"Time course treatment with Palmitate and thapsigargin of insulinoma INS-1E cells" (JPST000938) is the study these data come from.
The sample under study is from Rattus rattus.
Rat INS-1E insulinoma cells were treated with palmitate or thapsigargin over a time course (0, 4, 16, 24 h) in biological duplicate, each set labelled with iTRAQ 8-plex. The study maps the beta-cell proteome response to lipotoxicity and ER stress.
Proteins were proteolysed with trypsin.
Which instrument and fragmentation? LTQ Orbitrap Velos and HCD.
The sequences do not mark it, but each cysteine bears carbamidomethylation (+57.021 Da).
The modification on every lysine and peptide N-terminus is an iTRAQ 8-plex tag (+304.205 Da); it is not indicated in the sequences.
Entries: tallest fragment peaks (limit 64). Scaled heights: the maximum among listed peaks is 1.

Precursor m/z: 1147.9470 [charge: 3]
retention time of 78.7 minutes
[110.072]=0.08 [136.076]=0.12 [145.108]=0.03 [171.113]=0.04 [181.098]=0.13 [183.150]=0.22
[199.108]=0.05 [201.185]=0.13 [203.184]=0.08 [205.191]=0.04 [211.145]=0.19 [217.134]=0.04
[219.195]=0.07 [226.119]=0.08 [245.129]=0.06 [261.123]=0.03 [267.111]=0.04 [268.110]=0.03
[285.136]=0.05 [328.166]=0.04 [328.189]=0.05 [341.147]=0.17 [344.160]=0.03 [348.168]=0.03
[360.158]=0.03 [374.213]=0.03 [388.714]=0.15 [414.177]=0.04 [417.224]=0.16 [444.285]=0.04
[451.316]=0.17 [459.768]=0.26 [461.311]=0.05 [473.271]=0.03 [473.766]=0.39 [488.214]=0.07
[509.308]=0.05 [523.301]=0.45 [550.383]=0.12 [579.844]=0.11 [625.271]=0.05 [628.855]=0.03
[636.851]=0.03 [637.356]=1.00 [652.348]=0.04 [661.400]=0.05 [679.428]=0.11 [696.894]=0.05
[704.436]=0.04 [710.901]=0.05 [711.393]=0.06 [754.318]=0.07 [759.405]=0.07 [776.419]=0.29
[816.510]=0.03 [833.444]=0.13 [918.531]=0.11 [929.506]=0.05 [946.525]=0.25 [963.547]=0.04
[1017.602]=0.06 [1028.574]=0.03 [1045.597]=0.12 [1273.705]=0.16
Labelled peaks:
110.072 → H immonium
136.076 → Y immonium
171.113 → int(GI)
181.098 → int(PT-H2O)
183.150 → int(PL-CO)
199.108 → int(PT)
211.145 → int(PL)
217.134 → int(FP-CO)
226.119 → int(PQ)
245.129 → int(FP)
261.123 → int(YP)
267.111 → int(HE)
285.136 → int(FH)
328.189 → int(VLD)
341.147 → int(PQD)
360.158 → int(DFP)
374.213 → int(PLY)
388.714 → b4++
414.177 → int(FHE)
417.224 → b5++
451.316 → y1
461.311 → b1
473.271 → y5-H2O++
473.766 → b6++
488.214 → int(FPQD)
523.301 → b7++
550.383 → y2
579.844 → b8++
625.271 → int(PQDFH)
628.855 → b9-NH3++
637.356 → b9++
652.348 → y8++
661.400 → b3
679.428 → y3
710.901 → b10++
711.393 → b10++ M+1
754.318 → int(PQDFHE)
759.405 → b11++
776.419 → b4
833.444 → b5
918.531 → a6
929.506 → b6-NH3
946.525 → b6
963.547 → y5
1017.602 → a7
1028.574 → b7-NH3
1045.597 → b7
1273.705 → b9
First choice: RAEDGIVLDFPLYPTFPQDFHEVK [confident]
PTMs: only the fixed ones
Molecular formula: C147[13C]14H241N37[15N]2O44
Monoisotopic mass: 3440.8230 Da
Error: -1.1 ppm
Intensity explained: 86%
Cleavages seen: 15 of 23
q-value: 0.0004
Measured neutral mass: 3440.819 Da
Stretches of unproven order: A2-E3, L12-F16, P17-D19, F20-H21